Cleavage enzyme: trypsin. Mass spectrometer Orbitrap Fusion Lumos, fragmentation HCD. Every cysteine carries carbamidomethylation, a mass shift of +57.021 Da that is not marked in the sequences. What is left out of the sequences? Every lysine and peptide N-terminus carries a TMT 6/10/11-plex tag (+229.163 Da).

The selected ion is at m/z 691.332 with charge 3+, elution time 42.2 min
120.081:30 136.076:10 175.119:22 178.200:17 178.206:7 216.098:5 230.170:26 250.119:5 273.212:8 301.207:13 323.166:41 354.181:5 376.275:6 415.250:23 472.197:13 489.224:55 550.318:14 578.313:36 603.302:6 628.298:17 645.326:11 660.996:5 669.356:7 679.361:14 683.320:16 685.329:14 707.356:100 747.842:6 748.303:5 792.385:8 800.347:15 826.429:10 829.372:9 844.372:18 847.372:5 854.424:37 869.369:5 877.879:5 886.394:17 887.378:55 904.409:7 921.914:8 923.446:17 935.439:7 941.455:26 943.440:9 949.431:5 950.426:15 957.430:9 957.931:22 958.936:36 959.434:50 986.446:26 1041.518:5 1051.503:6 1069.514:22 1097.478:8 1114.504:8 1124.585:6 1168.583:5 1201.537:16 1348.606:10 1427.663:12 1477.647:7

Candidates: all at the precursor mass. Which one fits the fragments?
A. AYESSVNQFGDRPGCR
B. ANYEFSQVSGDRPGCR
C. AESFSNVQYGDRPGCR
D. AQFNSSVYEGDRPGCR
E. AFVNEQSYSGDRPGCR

B fits best. Count the b and y ions that match: 9 for A, 20 for B, 9 for C, 9 for D and 11 for E.

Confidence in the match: 99%
Ion assignments: 120.081 [immonium F], 136.076 [immonium Y], 175.119 [y1], 216.098 [internal SQ], 230.170 [intact tag], 273.212 [a1], 301.207 [b1], 323.166 [y5 2+], 415.250 [b2], 472.197 [y4-NH3], 489.224 [y4], 550.318 [a3], 578.313 [b3], 628.298 [y5-NH3], 645.326 [y5], 679.361 [a4], 683.320 [y12 2+], 685.329 [parent-H2O 3+], 707.356 [b4], 747.842 [y13 2+], 792.385 [b12 2+], 800.347 [y7-NH3], 826.429 [a5], 829.372 [y14 2+], 854.424 [b5], 877.879 [y15-NH3 2+], 886.394 [y15 2+], 887.378 [y8-NH3], 904.409 [y8], 923.446 [b6-H2O], 941.455 [b6], 949.431 [b15 2+], 986.446 [y9-NH3], 1041.518 [a7], 1051.503 [b7-H2O], 1069.514 [b7], 1114.504 [y10-NH3], 1168.583 [b8], 1201.537 [y11-NH3], 1348.606 [y12-NH3], 1427.663 [b11], 1477.647 [y13-NH3]